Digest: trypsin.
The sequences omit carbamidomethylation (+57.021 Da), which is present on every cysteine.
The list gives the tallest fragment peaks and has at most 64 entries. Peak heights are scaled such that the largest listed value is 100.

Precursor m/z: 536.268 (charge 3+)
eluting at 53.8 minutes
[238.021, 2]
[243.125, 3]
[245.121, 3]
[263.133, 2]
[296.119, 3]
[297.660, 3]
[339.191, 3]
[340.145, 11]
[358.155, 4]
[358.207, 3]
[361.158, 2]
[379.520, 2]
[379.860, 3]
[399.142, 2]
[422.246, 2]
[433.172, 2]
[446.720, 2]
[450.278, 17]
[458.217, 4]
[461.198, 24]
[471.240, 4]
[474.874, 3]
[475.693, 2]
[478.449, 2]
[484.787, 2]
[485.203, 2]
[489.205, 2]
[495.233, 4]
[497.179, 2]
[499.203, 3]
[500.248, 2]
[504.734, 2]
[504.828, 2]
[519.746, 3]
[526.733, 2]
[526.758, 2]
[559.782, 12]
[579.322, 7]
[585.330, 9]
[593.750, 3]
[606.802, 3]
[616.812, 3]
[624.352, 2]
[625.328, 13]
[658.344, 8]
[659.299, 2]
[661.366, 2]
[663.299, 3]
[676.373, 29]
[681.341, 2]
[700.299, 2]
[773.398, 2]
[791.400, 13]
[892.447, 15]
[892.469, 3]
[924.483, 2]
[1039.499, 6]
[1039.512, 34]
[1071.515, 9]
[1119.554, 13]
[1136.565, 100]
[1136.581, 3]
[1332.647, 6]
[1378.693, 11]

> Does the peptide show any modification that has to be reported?
None to report.

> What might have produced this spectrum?
1. EVELPFTDPEFRK 0.99

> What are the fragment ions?
b3-18 at 340.15 | b3 at 358.16 | int(LPF) at 358.21 | y3 at 450.28 | int(PFTD) at 461.20 | b4 at 471.24 | y9-18^2 at 559.78 | y4 at 579.32 | y10-17^2 at 616.81 | y10^2 at 625.33 | y5 at 676.37 | y11-17^2 at 681.34 | y6-18 at 773.40 | y6 at 791.40 | y7 at 892.45 | y8 at 1039.51 | y9 at 1136.57 | y11 at 1378.69